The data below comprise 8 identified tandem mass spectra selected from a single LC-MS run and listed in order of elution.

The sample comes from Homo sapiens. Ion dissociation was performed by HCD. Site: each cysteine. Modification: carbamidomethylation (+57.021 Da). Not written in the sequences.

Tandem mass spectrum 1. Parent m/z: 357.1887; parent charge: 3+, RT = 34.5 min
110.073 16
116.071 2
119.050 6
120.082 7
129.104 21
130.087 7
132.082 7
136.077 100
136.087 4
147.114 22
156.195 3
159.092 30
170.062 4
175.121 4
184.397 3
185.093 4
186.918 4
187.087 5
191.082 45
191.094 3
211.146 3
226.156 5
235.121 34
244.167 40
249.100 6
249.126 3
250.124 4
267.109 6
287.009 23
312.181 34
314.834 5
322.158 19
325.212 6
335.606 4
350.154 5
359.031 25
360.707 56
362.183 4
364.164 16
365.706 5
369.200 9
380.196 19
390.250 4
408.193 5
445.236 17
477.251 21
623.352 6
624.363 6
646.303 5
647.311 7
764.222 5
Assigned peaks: y1 147.114, y2 244.167, y5 623.352, y5^2 312.181, y6^2 360.707, b2 350.154, y1-18 129.104, y1-17 130.087, y2-18 226.156, y7-17^2 445.236, a2 322.158, IP internal 211.146, PH internal 235.121, HE-18 internal 249.100, HE internal 267.109, HEI-18 internal 362.183, PHE internal 364.164, HEI internal 380.196, PHEI internal 477.251, immonium H 110.073, immonium Y 136.077, immonium W 159.092
Putative IDs: {"YWPHEIPK": "highly likely, 95%"}

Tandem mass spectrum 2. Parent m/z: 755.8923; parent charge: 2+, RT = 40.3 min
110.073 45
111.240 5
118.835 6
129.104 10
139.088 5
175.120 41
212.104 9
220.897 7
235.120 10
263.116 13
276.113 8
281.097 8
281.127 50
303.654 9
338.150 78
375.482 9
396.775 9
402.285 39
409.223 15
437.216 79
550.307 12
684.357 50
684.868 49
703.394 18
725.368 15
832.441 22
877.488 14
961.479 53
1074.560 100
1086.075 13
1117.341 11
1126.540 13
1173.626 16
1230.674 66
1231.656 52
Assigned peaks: y1 175.120, y3 402.285, y5 703.394, y6 832.441, y7 961.479, y8 1074.560, y9 1173.626, y10 1230.674, y11^2 684.357, b2 281.127, b3 338.150, b4 437.216, b5 550.307, b2-18 263.116, a4 409.223, immonium H 110.073
Putative IDs: {"(ac)-THGVLEEWDVKR": "almost certain, 99%"}

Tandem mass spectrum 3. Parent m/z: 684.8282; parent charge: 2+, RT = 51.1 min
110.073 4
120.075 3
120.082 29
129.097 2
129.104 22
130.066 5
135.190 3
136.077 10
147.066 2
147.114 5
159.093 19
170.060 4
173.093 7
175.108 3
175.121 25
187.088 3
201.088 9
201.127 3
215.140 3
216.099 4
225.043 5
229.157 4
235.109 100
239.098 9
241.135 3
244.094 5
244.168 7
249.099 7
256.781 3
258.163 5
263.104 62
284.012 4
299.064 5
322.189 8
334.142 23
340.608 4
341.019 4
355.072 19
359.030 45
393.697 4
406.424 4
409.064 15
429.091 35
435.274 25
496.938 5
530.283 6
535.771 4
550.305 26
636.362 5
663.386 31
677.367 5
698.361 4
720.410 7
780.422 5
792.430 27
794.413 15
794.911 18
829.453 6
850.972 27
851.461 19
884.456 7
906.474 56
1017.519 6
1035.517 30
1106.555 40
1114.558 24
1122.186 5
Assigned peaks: y1 175.121, y2 322.189, y3 435.274, y4 550.305, y5 663.386, y6 792.430, y7 906.474, y8 1035.517, y9 1106.555, b2 263.104, b3 334.142, a2 235.109, AE-28 internal 173.093, AE internal 201.088, EN-28 internal 216.099, EN internal 244.094, immonium F 120.082
Putative IDs: {"DFAENELDLFR": "almost certain, 99%"}

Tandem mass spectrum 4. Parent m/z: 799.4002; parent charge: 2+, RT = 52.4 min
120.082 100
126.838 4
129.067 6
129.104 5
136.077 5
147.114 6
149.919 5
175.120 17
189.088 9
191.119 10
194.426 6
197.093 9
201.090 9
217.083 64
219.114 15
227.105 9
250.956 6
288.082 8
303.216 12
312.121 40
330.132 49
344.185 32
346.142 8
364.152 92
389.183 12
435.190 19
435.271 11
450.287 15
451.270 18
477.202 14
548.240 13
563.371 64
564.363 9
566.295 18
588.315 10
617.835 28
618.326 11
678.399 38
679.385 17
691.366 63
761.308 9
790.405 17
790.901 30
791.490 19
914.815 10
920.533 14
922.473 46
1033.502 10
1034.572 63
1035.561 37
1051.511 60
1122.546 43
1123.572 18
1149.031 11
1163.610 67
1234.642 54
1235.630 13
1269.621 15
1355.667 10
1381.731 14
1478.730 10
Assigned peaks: y1 147.114, y2 303.216, y3 450.287, y4 563.371, y5 678.399, y6 791.490, y7 920.533, y8 1034.572, y9 1163.610, y10 1234.642, y10^2 617.835, y11 1381.731, y11^2 691.366, b2 217.083, b3 364.152, b4 435.190, y1-18 129.104, y12-18 1478.730, b3-18 346.142, a2 189.088, precursor-18^2 790.405, precursor-17^2 790.901, FA-28 internal 191.119, AE internal 201.090, FA internal 219.114, immonium F 120.082
Putative IDs: {"TDFAENELDLFRK": "almost certain, 99%"}

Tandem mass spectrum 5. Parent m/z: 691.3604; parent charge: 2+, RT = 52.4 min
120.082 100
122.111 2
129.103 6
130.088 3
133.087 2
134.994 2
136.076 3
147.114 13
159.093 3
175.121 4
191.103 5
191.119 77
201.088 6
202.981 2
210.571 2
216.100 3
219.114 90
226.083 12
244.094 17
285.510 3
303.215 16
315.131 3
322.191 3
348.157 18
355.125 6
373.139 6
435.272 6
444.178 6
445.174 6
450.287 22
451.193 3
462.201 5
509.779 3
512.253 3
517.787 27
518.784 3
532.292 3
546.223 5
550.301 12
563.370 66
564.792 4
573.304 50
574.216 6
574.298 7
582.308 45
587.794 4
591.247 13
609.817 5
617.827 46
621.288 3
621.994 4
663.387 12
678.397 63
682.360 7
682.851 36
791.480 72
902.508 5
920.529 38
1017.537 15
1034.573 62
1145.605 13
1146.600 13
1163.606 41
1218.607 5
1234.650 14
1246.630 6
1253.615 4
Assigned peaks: y1 147.114, y2 303.215, y3 450.287, y4 563.370, y5 678.397, y6 791.480, y7 920.529, y8 1034.573, y8^2 517.787, y9 1163.606, y9^2 582.308, y10 1234.650, y10^2 617.827, b2 219.114, b3 348.157, b4 462.201, b5 591.247, y1-18 129.103, y1-17 130.088, y7-18 902.508, y8-17 1017.537, y9-18 1145.605, y9-17 1146.600, y9-18^2 573.304, b4-17 445.174, b5-17 574.216, a2 191.119, precursor-18^2 682.360, precursor-17^2 682.851, AE internal 201.088, EN-28 internal 216.100, EN-18 internal 226.083, EN internal 244.094, AEN internal 315.131, ENE-18 internal 355.125, ENE internal 373.139, AENE internal 444.178, DLFR internal 532.292, immonium F 120.082
Putative IDs: {"FAENELDLFRK": "almost certain, 99%"}

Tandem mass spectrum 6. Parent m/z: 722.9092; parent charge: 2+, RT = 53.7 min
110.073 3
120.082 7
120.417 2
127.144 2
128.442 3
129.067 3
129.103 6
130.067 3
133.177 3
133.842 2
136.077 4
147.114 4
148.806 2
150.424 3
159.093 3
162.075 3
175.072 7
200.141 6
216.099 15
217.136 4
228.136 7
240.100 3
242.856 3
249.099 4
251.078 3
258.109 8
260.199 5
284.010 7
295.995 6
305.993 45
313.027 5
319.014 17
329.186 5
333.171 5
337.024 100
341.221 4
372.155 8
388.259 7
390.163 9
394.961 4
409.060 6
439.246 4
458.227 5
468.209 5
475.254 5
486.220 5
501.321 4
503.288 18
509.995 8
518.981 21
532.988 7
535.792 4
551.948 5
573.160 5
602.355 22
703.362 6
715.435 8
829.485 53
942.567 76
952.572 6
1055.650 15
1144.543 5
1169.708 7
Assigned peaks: y1 147.114, y2 260.199, y3 388.259, y4 503.288, y5 602.355, y6 715.435, y7 829.485, y8 942.567, y9 1055.650, y10 1169.708, b2 175.072, b4 390.163, y1-18 129.103, b3-18 258.109, b4-18 372.155, b5-17 486.220, TNI internal 329.186, NIL internal 341.221
Putative IDs: {"SSTNILNLVDQLK": "almost certain, 99%"}

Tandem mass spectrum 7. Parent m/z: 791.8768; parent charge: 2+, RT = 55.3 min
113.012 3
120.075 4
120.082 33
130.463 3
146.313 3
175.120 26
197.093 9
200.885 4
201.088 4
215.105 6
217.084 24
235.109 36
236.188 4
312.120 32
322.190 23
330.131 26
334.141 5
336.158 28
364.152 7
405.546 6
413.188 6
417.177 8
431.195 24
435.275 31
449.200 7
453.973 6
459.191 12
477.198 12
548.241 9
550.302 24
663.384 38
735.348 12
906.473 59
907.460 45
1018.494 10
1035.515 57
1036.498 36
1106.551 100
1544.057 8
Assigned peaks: y1 175.120, y2 322.190, y3 435.275, y4 550.302, y5 663.384, y7 906.473, y8 1035.515, y9 1106.551, y12^2 735.348, b2 215.105, b3 330.131, b4 477.198, b5 548.241, y8-17 1018.494, b2-18 197.093, b3-18 312.120, b4-18 459.191, AE internal 201.088, TD internal 217.084, DFA internal 334.141, TDF internal 364.152, immonium F 120.082
Putative IDs: {"(ac)-ATDFAENELDLFR": "almost certain, 99%"}

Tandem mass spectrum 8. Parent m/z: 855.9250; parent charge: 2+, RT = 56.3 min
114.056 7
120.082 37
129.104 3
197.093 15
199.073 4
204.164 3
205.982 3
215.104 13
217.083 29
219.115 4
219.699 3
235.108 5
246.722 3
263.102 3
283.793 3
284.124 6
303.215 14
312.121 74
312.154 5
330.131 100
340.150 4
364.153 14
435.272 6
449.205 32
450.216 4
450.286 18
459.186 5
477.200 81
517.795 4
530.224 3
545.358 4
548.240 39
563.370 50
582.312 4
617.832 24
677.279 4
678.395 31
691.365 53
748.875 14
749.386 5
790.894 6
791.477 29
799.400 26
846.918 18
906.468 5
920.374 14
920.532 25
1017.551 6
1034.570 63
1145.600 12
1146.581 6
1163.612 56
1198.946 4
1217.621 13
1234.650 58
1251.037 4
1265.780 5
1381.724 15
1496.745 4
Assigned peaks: y2 303.215, y3 450.286, y4 563.370, y5 678.395, y6 791.477, y7 920.532, y8 1034.570, y8^2 517.795, y9 1163.612, y9^2 582.312, y10 1234.650, y10^2 617.832, y11 1381.724, y11^2 691.365, y12 1496.745, y12^2 748.875, y13^2 799.400, b1 114.056, b2 215.104, b3 330.131, b4 477.200, b5 548.240, b6 677.279, b8 920.374, y1-18 129.104, y4-18 545.358, y8-17 1017.551, y9-18 1145.600, y9-17 1146.581, y10-17 1217.621, y13-17^2 790.894, b2-18 197.093, b3-18 312.121, b4-18 459.186, b5-18 530.224, a4 449.205, precursor-18^2 846.918, TD-18 internal 199.073, TD internal 217.083, FA internal 219.115, DF-28 internal 235.108, DF internal 263.102, TDF internal 364.153, immonium F 120.082
Putative IDs: {"(ac)-ATDFAENELDLFRK": "almost certain, 99%"}